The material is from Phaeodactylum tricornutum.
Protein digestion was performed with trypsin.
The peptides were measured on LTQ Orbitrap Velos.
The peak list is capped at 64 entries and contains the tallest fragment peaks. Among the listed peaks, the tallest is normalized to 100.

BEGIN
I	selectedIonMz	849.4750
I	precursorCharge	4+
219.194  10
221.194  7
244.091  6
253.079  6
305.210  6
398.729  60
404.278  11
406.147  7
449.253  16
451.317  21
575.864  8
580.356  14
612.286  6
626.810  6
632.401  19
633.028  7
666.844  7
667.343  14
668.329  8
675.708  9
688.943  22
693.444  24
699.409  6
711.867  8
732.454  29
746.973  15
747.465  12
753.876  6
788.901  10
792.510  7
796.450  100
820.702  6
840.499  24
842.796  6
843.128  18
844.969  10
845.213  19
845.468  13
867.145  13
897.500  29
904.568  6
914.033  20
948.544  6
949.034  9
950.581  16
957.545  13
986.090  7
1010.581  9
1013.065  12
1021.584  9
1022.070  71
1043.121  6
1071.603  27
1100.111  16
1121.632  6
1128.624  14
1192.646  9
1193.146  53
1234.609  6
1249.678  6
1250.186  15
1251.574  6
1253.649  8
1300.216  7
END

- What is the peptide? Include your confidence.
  {"(itraq8)-VGK(itraq8)WALLSTDFSEVGGELTPTM(ox)K(itraq8)": "confident, 99%"}

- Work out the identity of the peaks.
  244.091 (int. GGE), 305.210 (tag ion), 398.729 (y4(2+)), 404.278 (b1), 449.253 (y5(2+)), 451.317 (y1), 575.864 (b5(2+)), 632.401 (b6(2+)), 688.943 (b7(2+)), 732.454 (b8(2+)), 796.450 (y4), 840.499 (b10(2+)), 844.969 (p-H2O(4+)), 845.213 (p-NH3(4+)), 845.468 (p-NH3(4+) M+1), 897.500 (y5), 914.033 (b11(2+)), 948.544 (b12-H2O(2+)), 949.034 (b12-NH3(2+)), 957.545 (b12(2+)), 1010.581 (y6), 1013.065 (b13-H2O(2+)), 1022.070 (b13(2+)), 1071.603 (b14(2+)), 1100.111 (b15(2+)), 1128.624 (b16(2+)), 1193.146 (b17(2+)), 1249.678 (b18(2+)), 1250.186 (b18(2+) M+1), 1300.216 (b19(2+))